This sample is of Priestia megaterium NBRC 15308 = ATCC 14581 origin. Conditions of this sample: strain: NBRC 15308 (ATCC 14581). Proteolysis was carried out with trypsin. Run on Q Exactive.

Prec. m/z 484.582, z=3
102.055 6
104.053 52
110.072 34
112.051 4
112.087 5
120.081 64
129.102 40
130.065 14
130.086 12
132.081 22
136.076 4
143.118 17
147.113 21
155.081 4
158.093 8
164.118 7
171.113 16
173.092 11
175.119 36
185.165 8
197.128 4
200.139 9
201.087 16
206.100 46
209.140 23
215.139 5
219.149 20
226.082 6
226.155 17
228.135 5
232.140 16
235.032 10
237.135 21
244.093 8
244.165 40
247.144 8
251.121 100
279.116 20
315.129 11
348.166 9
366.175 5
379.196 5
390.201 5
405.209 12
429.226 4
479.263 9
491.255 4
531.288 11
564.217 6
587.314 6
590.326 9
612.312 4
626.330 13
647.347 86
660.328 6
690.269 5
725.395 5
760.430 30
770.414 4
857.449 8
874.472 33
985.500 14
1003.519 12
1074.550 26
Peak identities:
immonium E: 102.055
immonium M: 104.053
immonium R-NH3: 112.087
immonium F: 120.081
internal-VA-CO: 143.118
y1-NH3: 158.093
internal-VA: 171.113
internal-AE-CO: 173.092
y1: 175.119
internal-NL-CO: 200.139
internal-AE: 201.087
internal-FV-CO: 219.149
internal-EN-H2O: 226.082
internal-NL: 228.135
internal-EN: 244.093
internal-FV: 247.144
a2: 251.121
b2: 279.116
internal-AEN: 315.129
y3: 405.209
y8-NH3^2: 429.226
y11^2: 587.314
y5: 590.326
y6: 647.347
y7: 760.430
y8-NH3: 857.449
y8: 874.472
y9-H2O: 985.500
y9: 1003.519
y10: 1074.550
What it could be:
#1 MFVAENLGGKTER (confidence 99%)
PTMs: none | Calculated monoisotopic mass: 1450.7238 Da | Explained intensity: 60% | Bonds covered: 9 of 12 | Measured neutral mass: 1450.724 Da
Likely co-fragmented peptide: HVEIFVPK/2 at m/z 484.78, with y1 147.113, b2 237.135, y2 244.165, b3 366.175, b4 479.263, b5 626.330, b6 725.395